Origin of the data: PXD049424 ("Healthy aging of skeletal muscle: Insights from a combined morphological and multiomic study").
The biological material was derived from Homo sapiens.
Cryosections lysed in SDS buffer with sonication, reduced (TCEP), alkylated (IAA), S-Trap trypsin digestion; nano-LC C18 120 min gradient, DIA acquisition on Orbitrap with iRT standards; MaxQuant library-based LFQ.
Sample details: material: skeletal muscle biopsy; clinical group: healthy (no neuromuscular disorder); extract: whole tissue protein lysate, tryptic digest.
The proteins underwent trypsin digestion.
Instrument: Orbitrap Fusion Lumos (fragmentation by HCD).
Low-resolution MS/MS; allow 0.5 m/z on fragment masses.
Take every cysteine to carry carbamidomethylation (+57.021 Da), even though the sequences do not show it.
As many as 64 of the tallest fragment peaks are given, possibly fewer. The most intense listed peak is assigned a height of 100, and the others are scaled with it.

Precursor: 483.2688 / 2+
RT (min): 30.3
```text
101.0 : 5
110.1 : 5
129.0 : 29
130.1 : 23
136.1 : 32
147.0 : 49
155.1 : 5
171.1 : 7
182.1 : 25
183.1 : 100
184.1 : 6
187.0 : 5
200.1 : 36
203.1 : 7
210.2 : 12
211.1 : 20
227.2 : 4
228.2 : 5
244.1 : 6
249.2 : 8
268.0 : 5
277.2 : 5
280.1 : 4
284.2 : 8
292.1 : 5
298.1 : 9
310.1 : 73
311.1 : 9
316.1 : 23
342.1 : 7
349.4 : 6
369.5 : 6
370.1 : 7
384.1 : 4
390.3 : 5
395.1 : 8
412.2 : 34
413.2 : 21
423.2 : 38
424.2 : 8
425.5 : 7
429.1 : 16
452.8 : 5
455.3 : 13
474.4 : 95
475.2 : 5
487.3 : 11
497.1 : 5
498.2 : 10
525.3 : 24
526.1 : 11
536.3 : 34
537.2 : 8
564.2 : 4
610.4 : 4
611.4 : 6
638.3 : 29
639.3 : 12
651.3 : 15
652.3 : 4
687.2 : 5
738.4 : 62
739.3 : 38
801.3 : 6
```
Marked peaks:
m/z 147.0: y1 +K
m/z 310.1: y2 +Y
m/z 423.2: y3 +L
m/z 536.3: y4 +I
m/z 651.3: y5 +D
m/z 738.4: y6 +S
m/z 228.2: b2 +QV
m/z 129.0: y1-H2O
m/z 292.1: y2-H2O
m/z 210.2: b2-H2O
m/z 211.1: b2-NH3
m/z 298.1: b3-NH3
m/z 412.2: b4-H2O
m/z 525.3: b5-H2O
m/z 638.3: b6-H2O
m/z 801.3: b7-H2O
m/z 101.0: a1
m/z 200.1: a2
m/z 474.4: precursor-H2O^2
m/z 136.1: immonium Y
m/z 424.2: y3 iso1
m/z 537.2: y4 iso1
m/z 652.3: y5 iso1
m/z 739.3: y6 iso1
What it could be:
1) QVSDILYK: very high, 99%
PTMs: none; Theoretical neutral mass: 964.5229 Da; Bonds covered: 6 of 7; Protein: Nebulin (NEB, P20929); Neutral mass: 964.523 Da; Residues the ladder does not order: Q1-V2